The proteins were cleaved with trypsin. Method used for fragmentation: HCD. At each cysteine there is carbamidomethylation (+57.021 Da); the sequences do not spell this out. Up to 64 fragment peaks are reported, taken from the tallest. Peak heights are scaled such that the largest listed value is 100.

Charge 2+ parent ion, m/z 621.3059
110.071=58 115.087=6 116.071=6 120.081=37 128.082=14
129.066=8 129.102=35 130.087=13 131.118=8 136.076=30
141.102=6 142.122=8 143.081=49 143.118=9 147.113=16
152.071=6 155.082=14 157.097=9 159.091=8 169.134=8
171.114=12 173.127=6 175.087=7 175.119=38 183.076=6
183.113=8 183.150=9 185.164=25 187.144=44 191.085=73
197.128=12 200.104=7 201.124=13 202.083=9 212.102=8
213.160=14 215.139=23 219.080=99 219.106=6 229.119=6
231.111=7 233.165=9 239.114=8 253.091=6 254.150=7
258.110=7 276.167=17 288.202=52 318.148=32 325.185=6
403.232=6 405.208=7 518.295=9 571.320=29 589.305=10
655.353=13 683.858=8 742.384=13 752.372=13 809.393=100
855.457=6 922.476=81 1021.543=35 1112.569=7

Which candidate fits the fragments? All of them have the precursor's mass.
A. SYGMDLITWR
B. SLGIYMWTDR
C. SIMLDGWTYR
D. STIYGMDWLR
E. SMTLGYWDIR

SMTLGYWDIR, choice E. Count the b and y ions that match: 1 for A, 2 for B, 2 for C, 3 for D and 8 for E.

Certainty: 0.90
Interpreted peaks:
* 175.119 = y1
* 288.202 = y2
* 403.232 = y3
* 589.305 = y4
* 752.372 = y5
* 809.393 = y6
* 922.476 = y7
* 219.080 = b2
* 191.085 = a2
* 143.118 = LG-28 internal
* 171.114 = LG internal
* 187.144 = TL-28 internal
* 197.128 = TL-18 internal
* 201.124 = DI-28 internal
* 215.139 = TL internal
* 229.119 = DI internal
* 136.076 = imm Y
* 159.091 = imm W